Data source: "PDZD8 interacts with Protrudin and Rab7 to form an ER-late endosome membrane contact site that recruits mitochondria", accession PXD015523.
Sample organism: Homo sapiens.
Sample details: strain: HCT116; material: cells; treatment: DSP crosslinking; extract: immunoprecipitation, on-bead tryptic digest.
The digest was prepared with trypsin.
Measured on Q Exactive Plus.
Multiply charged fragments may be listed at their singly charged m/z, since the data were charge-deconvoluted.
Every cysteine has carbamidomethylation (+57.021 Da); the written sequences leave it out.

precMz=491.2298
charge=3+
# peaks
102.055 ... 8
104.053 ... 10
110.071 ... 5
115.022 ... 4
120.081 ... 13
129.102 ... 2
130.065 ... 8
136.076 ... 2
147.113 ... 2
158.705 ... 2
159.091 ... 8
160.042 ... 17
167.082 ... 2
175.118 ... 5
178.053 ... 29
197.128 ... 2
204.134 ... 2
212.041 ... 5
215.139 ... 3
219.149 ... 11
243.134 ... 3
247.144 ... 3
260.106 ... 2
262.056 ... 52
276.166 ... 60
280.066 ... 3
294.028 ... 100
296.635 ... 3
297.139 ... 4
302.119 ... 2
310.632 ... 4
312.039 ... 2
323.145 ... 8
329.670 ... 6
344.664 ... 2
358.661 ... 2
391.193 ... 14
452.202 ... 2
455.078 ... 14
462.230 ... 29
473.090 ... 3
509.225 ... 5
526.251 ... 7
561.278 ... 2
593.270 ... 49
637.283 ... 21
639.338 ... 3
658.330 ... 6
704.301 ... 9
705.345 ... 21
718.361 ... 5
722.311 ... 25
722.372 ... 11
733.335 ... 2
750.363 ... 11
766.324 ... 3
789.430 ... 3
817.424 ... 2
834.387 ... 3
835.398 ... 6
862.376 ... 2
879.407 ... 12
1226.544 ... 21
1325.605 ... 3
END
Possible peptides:
#1 GQHWQLEMADTR 99%
Mods: none; Calculated monoisotopic mass: 1470.6674 Da; Matched intensity: 46%; Order not fixed by the main ion series: G1-H3
Assigned peaks: {"102.055": "imm. E", "104.053": "imm. M", "110.071": "imm. H", "159.091": "imm. W", "175.118": "y1", "215.139": "int. LE-CO", "243.134": "int. LE", "276.166": "y2", "297.139": "y5^2+", "310.632": "b5-NH3^2+", "323.145": "b3", "391.193": "y3", "452.202": "int. QHW", "462.230": "y4", "509.225": "b4", "593.270": "y5", "637.283": "b5", "704.301": "y6-H2O", "722.311": "y6", "722.372": "a6", "733.335": "b6-NH3", "750.363": "b6", "835.398": "y7", "862.376": "b7-NH3", "879.407": "b7"}